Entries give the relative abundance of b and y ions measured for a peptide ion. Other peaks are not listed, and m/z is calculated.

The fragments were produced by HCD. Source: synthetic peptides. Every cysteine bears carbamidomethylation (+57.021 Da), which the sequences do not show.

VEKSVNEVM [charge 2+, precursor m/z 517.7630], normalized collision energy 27
150.058	63	y1
229.118	18	b2
249.127	21	y2
329.182	2	b6(2+)
357.213	3	b3
378.169	1	y3
393.703	41	b7(2+)
443.237	12	b8(2+)
444.245	3	b4
492.212	2	y4
543.314	6	b5
657.357	23	b6
786.399	100	b7
806.408	22	y7
885.468	26	b8
935.450	8	y8

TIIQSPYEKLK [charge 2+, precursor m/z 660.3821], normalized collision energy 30
147.113	19	y1
215.139	100	b2
260.197	5	y2
328.223	18	b3
388.292	10	y3
389.229	1	y6(2+)
456.282	5	b4
496.774	8	y8(2+)
517.334	4	y4
543.314	5	b5
553.316	66	y9(2+)
609.858	9	y10(2+)
680.398	3	y5
777.451	63	y6
864.483	99	y7
932.472	2	b8
992.541	53	y8
1105.625	78	y9

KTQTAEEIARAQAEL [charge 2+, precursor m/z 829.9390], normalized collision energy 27
132.102	2	y1
230.150	12	b2
261.145	2	y2
332.182	6	y3
358.208	12	b3
459.256	8	b4
460.240	6	y4
530.293	34	b5
564.804	5	b10(2+)
600.323	7	b11(2+)
659.336	13	b6
664.352	48	b12(2+)
687.378	33	y6
699.870	40	b13(2+)
715.368	3	y13(2+)
758.416	33	y7
764.392	100	b14(2+)
765.892	6	y14(2+)
788.378	13	b7
871.500	26	y8
901.463	13	b8
972.500	8	b9
1000.542	29	y9
1128.601	9	b10
1129.585	43	y10
1199.638	9	b11
1200.622	40	y11
1301.670	42	y12
1327.696	4	b12
1398.734	2	b13
1429.728	28	y13
1530.776	38	y14

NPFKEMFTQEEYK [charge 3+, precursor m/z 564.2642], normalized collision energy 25
147.113	18	y1
212.103	17	b2
310.176	41	y2
348.664	5	y5(2+)
359.171	6	b3
374.178	4	b6(2+)
399.187	36	y6(2+)
439.219	15	y3
447.713	19	b7(2+)
472.722	19	y7(2+)
498.236	8	b8(2+)
568.261	61	y4
616.309	6	b5
666.811	24	y10(2+)
696.320	97	y5
740.345	67	y11(2+)
747.349	19	b6
788.871	45	y12(2+)
797.368	100	y6
894.418	16	b7
944.436	31	y7

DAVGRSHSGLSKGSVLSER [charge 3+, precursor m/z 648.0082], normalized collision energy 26
175.119	17	y1
362.180	8	b7(2+)
391.194	7	y3
434.207	19	b9(2+)
438.251	16	y8(2+)
481.767	21	y9(2+)
490.749	27	b10(2+)
504.278	8	y4
534.265	25	b11(2+)
566.820	8	y11(2+)
598.313	100	b12(2+)
603.346	12	y5
610.336	34	y12(2+)
626.823	15	b13(2+)
670.339	9	b14(2+)
690.378	17	y6
719.873	17	b15(2+)
723.353	11	b7
747.400	96	y7
776.416	7	b16(2+)
828.942	19	y16(2+)
875.495	18	y8
884.453	18	b18(2+)
962.527	24	y9
980.491	12	b10
1067.523	6	b11